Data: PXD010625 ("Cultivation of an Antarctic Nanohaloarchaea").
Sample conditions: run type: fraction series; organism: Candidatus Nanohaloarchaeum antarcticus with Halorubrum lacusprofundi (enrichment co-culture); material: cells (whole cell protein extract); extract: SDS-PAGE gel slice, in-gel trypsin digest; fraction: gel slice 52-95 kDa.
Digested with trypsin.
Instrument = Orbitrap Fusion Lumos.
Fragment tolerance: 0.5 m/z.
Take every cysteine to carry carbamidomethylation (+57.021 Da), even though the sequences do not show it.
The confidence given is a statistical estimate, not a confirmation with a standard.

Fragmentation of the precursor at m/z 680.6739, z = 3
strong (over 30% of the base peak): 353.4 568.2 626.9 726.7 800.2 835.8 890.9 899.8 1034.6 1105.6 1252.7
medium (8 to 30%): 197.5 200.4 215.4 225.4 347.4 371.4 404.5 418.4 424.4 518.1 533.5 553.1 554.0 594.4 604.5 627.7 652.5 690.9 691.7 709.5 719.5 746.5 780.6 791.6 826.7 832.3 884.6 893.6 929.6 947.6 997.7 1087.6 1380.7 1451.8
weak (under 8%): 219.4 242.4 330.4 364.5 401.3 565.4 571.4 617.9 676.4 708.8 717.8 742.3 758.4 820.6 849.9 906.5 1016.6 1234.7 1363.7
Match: ELQAFAQFASDLDAETRK, very strong
PTMs: none
Error: +1.9 ppm
Backbone bonds with an ion: 13 of 17
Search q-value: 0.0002
Residues whose order the peaks leave open: E1-L2, D11-L12, T16-K18
Explained peaks:
b3: 371.4
y3: 404.5
y11³⁺: 418.4
b4-H2O: 424.4
y9²⁺: 518.1
y4: 533.5
y10²⁺: 553.1
b5-H2O: 571.4
y5: 604.5
y11-H2O²⁺: 617.9
y11²⁺: 626.9
b12-H2O²⁺: 652.5
y12²⁺: 690.9
y6: 719.5
y13²⁺: 726.7
y14²⁺: 800.2
y15²⁺: 835.8
y16²⁺: 899.8
y8-H2O: 929.6
y8: 947.6
y9-H2O: 1016.6
y9: 1034.6
y10-H2O: 1087.6
y10: 1105.6
y11-H2O: 1234.7
y11: 1252.7
y12-NH3: 1363.7
y12: 1380.7
y13: 1451.8